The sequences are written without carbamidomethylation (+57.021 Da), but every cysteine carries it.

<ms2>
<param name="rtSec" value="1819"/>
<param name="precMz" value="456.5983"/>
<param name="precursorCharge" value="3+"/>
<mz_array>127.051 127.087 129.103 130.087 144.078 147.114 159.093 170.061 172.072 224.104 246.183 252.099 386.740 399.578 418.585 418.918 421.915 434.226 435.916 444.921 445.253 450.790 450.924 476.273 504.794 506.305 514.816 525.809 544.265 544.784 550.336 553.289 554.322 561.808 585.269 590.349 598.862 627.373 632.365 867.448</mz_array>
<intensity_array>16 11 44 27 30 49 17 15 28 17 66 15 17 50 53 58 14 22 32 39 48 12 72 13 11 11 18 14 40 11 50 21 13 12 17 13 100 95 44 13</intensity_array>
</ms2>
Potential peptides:
  NGPAQKLRQEVK, probability 0.99
Calculated monoisotopic mass: 1366.7681 Da
Intensity explained: 67%
Bonds covered: 8 of 11
Observed mass: 1366.773 Da
Residues the ladder does not order: L7-E10
Peak labels: 147.114 = y1, 246.183 = y2, 386.740 = y6++, 450.790 = y7++, 514.816 = y8++, 550.336 = y9++, 598.862 = y10++, 399.578 = y10+++, 627.373 = y11++, 418.585 = y11+++, 172.072 = b2, 561.808 = b10++, 129.103 = y1-H2O, 130.087 = y1-NH3, 506.305 = y8-NH3++, 590.349 = y10-NH3++, 252.099 = b3-NH3, 553.289 = b10-NH3++, 144.078 = a2, 450.924 = prec-NH3+++, 418.918 = y11+++ isotope

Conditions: Biological source: Homo sapiens. Protein digestion was performed with trypsin. The spectra were recorded with HCD fragmentation.